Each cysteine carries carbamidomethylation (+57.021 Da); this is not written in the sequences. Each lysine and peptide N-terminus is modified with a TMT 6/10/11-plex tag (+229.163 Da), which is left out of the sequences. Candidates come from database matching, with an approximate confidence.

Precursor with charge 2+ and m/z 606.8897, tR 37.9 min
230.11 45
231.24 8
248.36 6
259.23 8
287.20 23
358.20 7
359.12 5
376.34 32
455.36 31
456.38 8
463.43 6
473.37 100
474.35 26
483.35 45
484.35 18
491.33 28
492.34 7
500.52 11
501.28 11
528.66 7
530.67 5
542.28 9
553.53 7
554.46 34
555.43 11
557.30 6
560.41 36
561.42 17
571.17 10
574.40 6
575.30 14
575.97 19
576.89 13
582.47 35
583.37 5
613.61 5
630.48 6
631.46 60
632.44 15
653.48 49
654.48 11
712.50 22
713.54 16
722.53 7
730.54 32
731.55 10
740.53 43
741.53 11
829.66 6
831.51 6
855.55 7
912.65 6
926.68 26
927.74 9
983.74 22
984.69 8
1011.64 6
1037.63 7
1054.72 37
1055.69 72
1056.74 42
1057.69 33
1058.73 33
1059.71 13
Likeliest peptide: GPVVASPK
Certainty: 99%
Calculated mass: 1211.7644 Da | Error: +0.4 ppm
Ion assignments:
230.11 45 unassigned
231.24 8 unassigned
248.36 6 unassigned
259.23 8 a1
287.20 23 b1
358.20 7 unassigned
359.12 5 unassigned
376.34 32 y1
455.36 31 a3
456.38 8 unassigned
463.43 6 unassigned
473.37 100 y2
474.35 26 y2 13C
483.35 45 b3
484.35 18 b3 13C
491.33 28 unassigned
492.34 7 unassigned
500.52 11 unassigned
501.28 11 unassigned
528.66 7 unassigned
530.67 5 unassigned
542.28 9 unassigned
553.53 7 unassigned
554.46 34 unassigned
555.43 11 unassigned
557.30 6 unassigned
560.41 36 y3
561.42 17 y3 13C
571.17 10 unassigned
574.40 6 unassigned
575.30 14 unassigned
575.97 19 unassigned
576.89 13 unassigned
582.47 35 b4
583.37 5 b4 13C
613.61 5 unassigned
630.48 6 unassigned
631.46 60 y4
632.44 15 y4 13C
653.48 49 b5
654.48 11 b5 13C
712.50 22 y5-H2O or a6
713.54 16 unassigned
722.53 7 b6-H2O
730.54 32 y5
731.55 10 y5 13C
740.53 43 b6
741.53 11 b6 13C
829.66 6 y6
831.51 6 unassigned
855.55 7 unassigned
912.65 6 unassigned
926.68 26 y7
927.74 9 y7 13C
983.74 22 unassigned
984.69 8 unassigned
1011.64 6 unassigned
1037.63 7 unassigned
1054.72 37 unassigned
1055.69 72 unassigned
1056.74 42 unassigned
1057.69 33 unassigned
1058.73 33 unassigned
1059.71 13 unassigned

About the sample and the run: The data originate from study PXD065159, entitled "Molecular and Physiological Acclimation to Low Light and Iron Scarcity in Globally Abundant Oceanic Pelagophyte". organism=Pelagomonas calceolata. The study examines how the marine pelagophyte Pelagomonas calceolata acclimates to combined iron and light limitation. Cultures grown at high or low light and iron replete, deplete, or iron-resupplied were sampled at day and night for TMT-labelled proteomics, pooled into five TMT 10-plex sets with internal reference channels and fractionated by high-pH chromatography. Sample conditions: strain: CCMP1756; material: cells; medium: Aquil synthetic seawater; mixed conditions: iron replete, deplete and resupply at high and low light, day and night, plus pooled reference; fraction: 3. Proteins were subjected to digestion with trypsin. These are CID spectra acquired on LTQ Orbitrap Velos. Fragment masses are of low resolution, good to about 0.5 m/z.